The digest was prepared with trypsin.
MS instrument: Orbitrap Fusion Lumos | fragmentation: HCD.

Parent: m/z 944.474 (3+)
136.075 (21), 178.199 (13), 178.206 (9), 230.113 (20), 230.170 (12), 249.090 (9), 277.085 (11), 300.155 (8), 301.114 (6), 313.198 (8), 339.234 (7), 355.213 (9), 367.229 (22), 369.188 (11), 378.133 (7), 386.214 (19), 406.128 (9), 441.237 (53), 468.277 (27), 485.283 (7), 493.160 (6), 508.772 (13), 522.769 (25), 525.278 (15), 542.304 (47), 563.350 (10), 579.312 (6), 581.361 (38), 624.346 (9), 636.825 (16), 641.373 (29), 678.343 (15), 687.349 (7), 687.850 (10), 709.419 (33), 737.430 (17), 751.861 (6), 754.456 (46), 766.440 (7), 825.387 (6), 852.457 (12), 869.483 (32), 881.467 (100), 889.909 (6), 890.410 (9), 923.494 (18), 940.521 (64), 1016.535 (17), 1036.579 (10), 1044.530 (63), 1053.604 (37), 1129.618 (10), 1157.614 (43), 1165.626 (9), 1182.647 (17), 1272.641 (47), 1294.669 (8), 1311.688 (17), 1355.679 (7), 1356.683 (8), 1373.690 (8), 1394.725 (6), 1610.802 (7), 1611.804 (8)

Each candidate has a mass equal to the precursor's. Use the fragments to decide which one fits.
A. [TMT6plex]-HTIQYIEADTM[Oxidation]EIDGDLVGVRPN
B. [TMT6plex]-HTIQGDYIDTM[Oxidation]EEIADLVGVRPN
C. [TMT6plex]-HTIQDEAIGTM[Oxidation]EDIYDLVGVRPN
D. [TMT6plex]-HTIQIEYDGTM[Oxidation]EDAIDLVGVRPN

Option B.

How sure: 0.99
Fragment annotation:
| m/z | ion |
|---|---|
| 230.113 | y2 |
| 386.214 | y3 |
| 485.283 | y4 |
| 542.304 | y5 |
| 641.373 | y6 |
| 754.456 | y7 |
| 869.483 | y8 |
| 940.521 | y9 |
| 1053.604 | y10 |
| 1182.647 | y11 |
| 1311.688 | y12 |
| 367.229 | b1 |
| 468.277 | b2 |
| 581.361 | b3 |
| 709.419 | b4 |
| 355.213 | b4++ |
| 766.440 | b5 |
| 881.467 | b6 |
| 441.237 | b6++ |
| 1044.530 | b7 |
| 522.769 | b7++ |
| 1157.614 | b8 |
| 579.312 | b8++ |
| 1272.641 | b9 |
| 636.825 | b9++ |
| 1373.690 | b10 |
| 687.349 | b10++ |
| 825.387 | b12++ |
| 889.909 | b13++ |
| 369.188 | y3-NH3 |
| 525.278 | y5-NH3 |
| 624.346 | y6-NH3 |
| 737.430 | y7-NH3 |
| 852.457 | y8-NH3 |
| 923.494 | y9-NH3 |
| 1036.579 | y10-NH3 |
| 1165.626 | y11-NH3 |
| 1294.669 | y12-NH3 |
| 1394.725 | y13-CH4SO |
| 1610.802 | y15-CH4SO |
| 563.350 | b3-H2O |
| 1355.679 | b10-H2O |
| 678.343 | b10-H2O++ |
| 751.861 | b11-H2O++ |
| 339.234 | a1 |
| 1016.535 | a7 |
| 1129.618 | a8 |
| 249.090 | TM[Oxidation] internal |
| 277.085 | M[Oxidation]E internal |
| 300.155 | IAD internal |
| 301.114 | QGD internal |
| 313.198 | GVR internal |
| 378.133 | TM[Oxidation]E internal |
| 406.128 | M[Oxidation]EE internal |
| 493.160 | DTM[Oxidation]E internal |
| 136.075 | immonium Y |
| 230.170 | cleaved tag |
| 687.850 | b10++ iso1 |
| 890.410 | b13++ iso1 |
| 1356.683 | b10-H2O iso1 |
| 1611.804 | y15-CH4SO iso1 |